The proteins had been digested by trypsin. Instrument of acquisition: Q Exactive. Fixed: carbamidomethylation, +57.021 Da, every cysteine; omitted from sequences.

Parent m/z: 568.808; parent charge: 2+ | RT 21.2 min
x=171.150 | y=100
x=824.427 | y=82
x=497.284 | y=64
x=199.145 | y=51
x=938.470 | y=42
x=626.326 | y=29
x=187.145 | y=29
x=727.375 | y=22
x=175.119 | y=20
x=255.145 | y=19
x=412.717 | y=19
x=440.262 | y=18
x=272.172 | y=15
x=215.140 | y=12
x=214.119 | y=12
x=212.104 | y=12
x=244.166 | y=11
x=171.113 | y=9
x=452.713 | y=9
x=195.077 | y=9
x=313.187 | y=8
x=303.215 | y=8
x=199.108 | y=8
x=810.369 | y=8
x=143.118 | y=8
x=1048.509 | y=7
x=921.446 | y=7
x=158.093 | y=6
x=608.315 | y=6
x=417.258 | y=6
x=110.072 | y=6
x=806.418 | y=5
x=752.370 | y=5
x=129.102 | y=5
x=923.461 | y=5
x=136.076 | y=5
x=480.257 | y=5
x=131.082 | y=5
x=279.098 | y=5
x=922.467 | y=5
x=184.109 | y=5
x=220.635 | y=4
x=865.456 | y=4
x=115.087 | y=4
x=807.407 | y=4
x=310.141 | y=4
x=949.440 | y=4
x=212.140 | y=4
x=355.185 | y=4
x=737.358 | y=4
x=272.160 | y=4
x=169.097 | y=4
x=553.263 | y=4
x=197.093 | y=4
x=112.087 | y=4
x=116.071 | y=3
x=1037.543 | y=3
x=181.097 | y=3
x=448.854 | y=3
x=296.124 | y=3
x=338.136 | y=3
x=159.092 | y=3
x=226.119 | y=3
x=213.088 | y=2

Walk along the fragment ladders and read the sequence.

Neutral mass 1135.601 Da (precursor m/z 568.808, 2+).

For the y series, read from the C-terminus and start from water plus a proton (19.018):
y1 175.119: +156.101 = R
y2 272.172: +97.053 = P
y4 440.262: +168.090 = a gap that could be A + P
y5 497.284: +57.022 = G
y6 626.326: +129.042 = E
y7 727.375: +101.049 = T
y8 824.427: +97.052 = P
y9 938.470: +114.043 = N
y10 1037.543: +99.073 = V
From the end of the y ladder to the whole peptide (MH+): 99.07 = V

b series, N-terminal residue first, counted from a proton (1.007):
b2 199.145: +198.138 = a gap consistent with V + V
b3 313.187: +114.042 = N

What the steps support is VVNPTEG[168.090 Da]PR; they leave the rest open.

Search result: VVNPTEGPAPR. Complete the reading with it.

The gap of 168.090 is PA, calculated 168.090.
Peptide mass: 1135.599 Da (calculated).

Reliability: 0.99
Annotated peaks:
112.087: Imm-R-NH3
158.093: y1-NH3
169.097: int(PA)
171.113: int(PT-CO)
171.150: a2
175.119: y1
181.097: int(PT-H2O)
184.109: int(NP-CO)
199.108: int(PT)
199.145: b2
212.104: int(NP)
214.119: int(VN)
226.119: int(GPA)
255.145: y2-NH3
272.172: y2
313.187: b3
355.185: y7-H2O++
412.717: y8++
440.262: y4
480.257: y5-NH3
497.284: y5
553.263: int(PTEGPA)
608.315: y6-H2O
626.326: y6
727.375: y7
806.418: y8-H2O
807.407: y8-NH3
824.427: y8
921.446: y9-NH3
938.470: y9
1037.543: y10